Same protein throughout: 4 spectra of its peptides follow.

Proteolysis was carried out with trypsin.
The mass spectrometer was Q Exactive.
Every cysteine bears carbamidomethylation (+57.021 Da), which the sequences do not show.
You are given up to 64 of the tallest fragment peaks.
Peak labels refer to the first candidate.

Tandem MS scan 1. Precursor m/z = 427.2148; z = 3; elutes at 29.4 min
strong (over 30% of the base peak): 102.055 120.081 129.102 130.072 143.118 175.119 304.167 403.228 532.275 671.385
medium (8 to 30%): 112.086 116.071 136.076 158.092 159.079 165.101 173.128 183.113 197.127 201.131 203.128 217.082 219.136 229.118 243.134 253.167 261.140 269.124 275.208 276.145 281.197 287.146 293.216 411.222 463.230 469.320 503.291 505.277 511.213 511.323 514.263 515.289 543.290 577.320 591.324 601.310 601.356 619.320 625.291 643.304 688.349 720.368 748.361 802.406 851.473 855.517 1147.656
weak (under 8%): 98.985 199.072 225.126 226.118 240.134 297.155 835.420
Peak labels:
175.119  y1 +R
304.167  y2 +E
403.228  y3 +V
532.275  y4 +E
619.320  b5
748.361  b6 +E
158.092  y1-NH3
514.263  y4-H2O
643.304  y5-H2O
287.146  b2-NH3
601.310  b5-H2O
591.324  a5
720.368  a6
102.055  E immonium
112.086  R-NH3 immonium
120.081  F immonium
Peptide call: FRVESEEVER
Est. probability: 99%

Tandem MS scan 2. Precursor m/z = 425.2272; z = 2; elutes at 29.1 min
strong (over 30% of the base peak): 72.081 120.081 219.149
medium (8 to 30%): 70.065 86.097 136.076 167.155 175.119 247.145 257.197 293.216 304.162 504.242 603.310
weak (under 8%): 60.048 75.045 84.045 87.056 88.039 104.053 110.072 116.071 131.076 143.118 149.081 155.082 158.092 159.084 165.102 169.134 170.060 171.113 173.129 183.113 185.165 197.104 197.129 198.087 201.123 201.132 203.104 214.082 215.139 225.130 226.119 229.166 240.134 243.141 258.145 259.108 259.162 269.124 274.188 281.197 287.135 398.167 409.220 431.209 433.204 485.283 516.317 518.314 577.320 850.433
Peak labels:
175.119  y1 +R
304.162  y2 +E
433.204  y3 +E
504.242  y4 +A
603.310  y5 +V
247.145  b2 +FV
158.092  y1-NH3
287.135  y2-NH3
219.149  a2
143.118  VA-CO internal
171.113  VA internal
72.081  V immonium
84.045  E-H2O immonium
120.081  F immonium
Peptide call: FVVAEER
Est. probability: 98%

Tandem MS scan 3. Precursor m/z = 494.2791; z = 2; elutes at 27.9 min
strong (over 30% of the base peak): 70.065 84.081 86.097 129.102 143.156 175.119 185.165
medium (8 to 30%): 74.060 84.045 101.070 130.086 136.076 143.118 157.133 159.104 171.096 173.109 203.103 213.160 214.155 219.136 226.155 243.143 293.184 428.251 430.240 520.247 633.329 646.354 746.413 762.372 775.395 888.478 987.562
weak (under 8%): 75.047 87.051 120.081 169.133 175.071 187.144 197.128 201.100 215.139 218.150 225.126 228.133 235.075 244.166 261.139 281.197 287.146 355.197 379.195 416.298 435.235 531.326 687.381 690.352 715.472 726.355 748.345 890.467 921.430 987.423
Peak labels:
175.119  y1 +R
416.298  y3 +LK
531.326  y4 +D
646.354  y5 +D
775.395  y6 +E
888.478  y7 +L
213.160  b2 +VL
379.195  y6-H2O++
185.165  a2
84.045  E-H2O immonium
84.081  K-NH3 immonium
86.097  L/I immonium
Peptide call: VLEDDLKR
Est. probability: 99%

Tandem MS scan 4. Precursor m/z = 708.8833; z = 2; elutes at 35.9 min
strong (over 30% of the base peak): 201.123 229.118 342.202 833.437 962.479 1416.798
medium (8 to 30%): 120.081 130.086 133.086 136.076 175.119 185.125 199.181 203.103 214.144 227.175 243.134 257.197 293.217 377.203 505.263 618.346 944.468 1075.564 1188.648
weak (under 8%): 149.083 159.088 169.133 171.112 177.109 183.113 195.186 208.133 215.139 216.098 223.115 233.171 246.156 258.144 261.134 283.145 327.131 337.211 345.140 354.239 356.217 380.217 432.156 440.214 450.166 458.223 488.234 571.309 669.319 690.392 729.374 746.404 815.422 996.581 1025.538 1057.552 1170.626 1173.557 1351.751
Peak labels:
377.203  y3 +TEK
505.263  y4 +Q
618.346  y5 +L
746.404  y6 +Q
833.437  y7 +S
962.479  y8 +E
1075.564  y9 +L
1188.648  y10 +L
229.118  b2 +VE
342.202  b3 +L
130.086  y1-NH3
258.144  y2-H2O
488.234  y4-NH3
729.374  y6-NH3
815.422  y7-H2O
944.468  y8-H2O
1057.552  y9-H2O
1170.626  y10-H2O
201.123  a2
199.181  LL-CO internal
215.139  EL-CO internal
216.098  SQ internal
227.175  LL internal
243.134  EL internal
327.131  ESQ-H2O internal
345.140  ESQ internal
356.217  ELL internal
458.223  LESQ internal
Peptide call: VELLESQLQTEK
Est. probability: 99%

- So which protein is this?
  Uncharacterized protein (LOC112283466, A0A2K1KDY4, Physcomitrium patens).

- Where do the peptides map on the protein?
  FRVESEEVER (227-236), FVVAEER (394-400), VLEDDLKR (452-459), VELLESQLQTEK (808-819).

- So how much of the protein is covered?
  Coverage: 37 of 968 residues, 4%.